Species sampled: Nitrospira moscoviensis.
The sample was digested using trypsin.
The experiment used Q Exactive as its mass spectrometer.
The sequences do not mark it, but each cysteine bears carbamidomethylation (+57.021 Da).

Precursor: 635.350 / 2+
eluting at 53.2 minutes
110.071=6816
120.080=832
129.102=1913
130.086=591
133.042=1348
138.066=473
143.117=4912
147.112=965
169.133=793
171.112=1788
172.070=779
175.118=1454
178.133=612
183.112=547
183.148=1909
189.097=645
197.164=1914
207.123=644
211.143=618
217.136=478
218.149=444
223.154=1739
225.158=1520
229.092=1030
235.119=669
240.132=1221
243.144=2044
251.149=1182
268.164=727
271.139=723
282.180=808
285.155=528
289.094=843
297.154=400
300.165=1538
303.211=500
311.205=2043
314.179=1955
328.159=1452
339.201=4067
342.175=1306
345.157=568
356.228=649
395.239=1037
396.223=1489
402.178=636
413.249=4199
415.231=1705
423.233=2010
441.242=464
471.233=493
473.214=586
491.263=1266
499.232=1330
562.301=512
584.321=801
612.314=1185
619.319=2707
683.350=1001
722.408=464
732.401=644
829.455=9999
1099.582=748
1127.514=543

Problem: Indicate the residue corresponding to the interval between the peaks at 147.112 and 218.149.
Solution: The interval measures 71.037 and matches alanine (A), residue mass 71.037.

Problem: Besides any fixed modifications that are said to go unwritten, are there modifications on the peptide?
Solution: The answer is no.

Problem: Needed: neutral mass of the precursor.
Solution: Take the m/z, subtract 1.00728, multiply what remains by 2, and you get 1268.685 Da.

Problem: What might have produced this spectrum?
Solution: GLGGGVPIGACLAK (prob. 99%)

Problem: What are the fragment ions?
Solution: y8 (829.455); a2 (143.117); a6 (413.249); internal PIGA (339.201); y6 (619.319); b6-18 (423.233); a5 (314.179); y1-18 (129.102); b2 (171.112); y8^2 (415.231); immonium C(cam) (133.042); internal PIGAC (499.232); b5 (342.175); y4 (491.263); internal PIGACL (612.314); y1 (147.112); internal GAC (289.094); internal GGG (172.070); y12 (1099.582); internal PIG (268.164); internal GGGV (271.139); y7 (732.401); internal IGAC (402.178); y1-17 (130.086); internal ACL (345.157); b4 (285.155); y5 (562.301); b6 (441.242); y2 (218.149)

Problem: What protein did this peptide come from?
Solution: Acetylornithine aminotransferase (argD, A0A0K2G7C3), residues 253 to 266.

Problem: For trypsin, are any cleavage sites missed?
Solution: It has none.